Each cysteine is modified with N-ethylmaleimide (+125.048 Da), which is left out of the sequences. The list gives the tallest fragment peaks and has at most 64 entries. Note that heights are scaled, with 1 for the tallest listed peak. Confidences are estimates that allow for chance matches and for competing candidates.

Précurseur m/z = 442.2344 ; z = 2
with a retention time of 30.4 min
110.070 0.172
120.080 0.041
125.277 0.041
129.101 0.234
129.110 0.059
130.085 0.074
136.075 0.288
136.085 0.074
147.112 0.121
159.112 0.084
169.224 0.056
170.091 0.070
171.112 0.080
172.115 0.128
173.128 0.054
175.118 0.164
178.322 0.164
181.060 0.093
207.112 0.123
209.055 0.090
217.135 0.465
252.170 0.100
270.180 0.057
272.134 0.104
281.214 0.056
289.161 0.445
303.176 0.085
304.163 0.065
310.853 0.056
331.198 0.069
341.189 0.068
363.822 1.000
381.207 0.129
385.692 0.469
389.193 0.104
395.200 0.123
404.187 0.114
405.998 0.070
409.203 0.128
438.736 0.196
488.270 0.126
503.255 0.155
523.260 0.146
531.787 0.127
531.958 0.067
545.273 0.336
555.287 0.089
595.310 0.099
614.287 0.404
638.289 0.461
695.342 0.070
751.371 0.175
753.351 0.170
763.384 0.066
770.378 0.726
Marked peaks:
175.118 → y1 +R
289.161 → y2 +N
404.187 → y3 +D
503.255 → y4 +V
614.287 → y5 +E(-18.01)
770.378 → y7 +GV
385.692 → y7²⁺
171.112 → b2 +IG
270.180 → b3 +V
595.310 → b6 +E(-18.01)VD
272.134 → y2-NH3
695.342 → y6-H2O
753.351 → y7-NH3
252.170 → b3-H2O
Best hit: IGVE(-18.01)VDNR
Est. probability: 90%
Mods: dehydration on E4
Formula: C37H62N12O13
Calculated mass: 882.4559 Da
Intensity explained: 34%
Stretches of unproven order: none

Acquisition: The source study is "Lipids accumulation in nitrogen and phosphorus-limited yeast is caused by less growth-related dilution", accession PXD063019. The study covers Yarrowia lipolytica and Rhodotorula toruloides. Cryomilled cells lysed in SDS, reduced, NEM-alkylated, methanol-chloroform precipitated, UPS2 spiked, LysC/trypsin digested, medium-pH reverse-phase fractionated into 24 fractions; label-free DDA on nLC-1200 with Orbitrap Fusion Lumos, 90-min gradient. Recorded for this sample: strain: IFO0880; material: cells; method: label-free data-dependent acquisition, Orbitrap Fusion Lumos. Cleaved with trypsin. Fragmentation type: HCD.